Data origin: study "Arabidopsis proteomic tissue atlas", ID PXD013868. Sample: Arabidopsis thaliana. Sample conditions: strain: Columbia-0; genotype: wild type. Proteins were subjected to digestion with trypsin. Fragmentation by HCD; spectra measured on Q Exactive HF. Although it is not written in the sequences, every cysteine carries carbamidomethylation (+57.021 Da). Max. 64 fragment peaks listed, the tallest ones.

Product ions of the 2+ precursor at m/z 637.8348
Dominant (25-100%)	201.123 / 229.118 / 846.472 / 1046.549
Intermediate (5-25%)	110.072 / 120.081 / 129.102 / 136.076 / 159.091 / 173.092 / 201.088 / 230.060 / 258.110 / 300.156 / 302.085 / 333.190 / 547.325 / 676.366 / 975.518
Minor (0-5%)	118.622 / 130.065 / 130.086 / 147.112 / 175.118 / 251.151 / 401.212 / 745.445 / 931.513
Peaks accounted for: 147.112 [y1] | 333.190 [y2] | 547.325 [y4] | 676.366 [y5] | 846.472 [y7] | 975.518 [y8] | 1046.549 [y9] | 229.118 [b2] | 300.156 [b3] | 129.102 [y1-H2O] | 130.086 [y1-NH3] | 201.123 [a2] | 173.092 [int AE-CO] | 201.088 [int AE] | 258.110 [int AEG] | 159.091 [Imm-W]
Proposed peptides: {"DIAEGIETLWK": "99%"}
PTMs: none
Molecular formula: C58H91N13O19
Precursor error: -0.3 ppm
Matched intensity: 80%
Backbone bonds with an ion: 7 of 10
Observed mass: 1273.655 Da
Order not shown by the fragments: D1-I2, G5-I6, T8-L9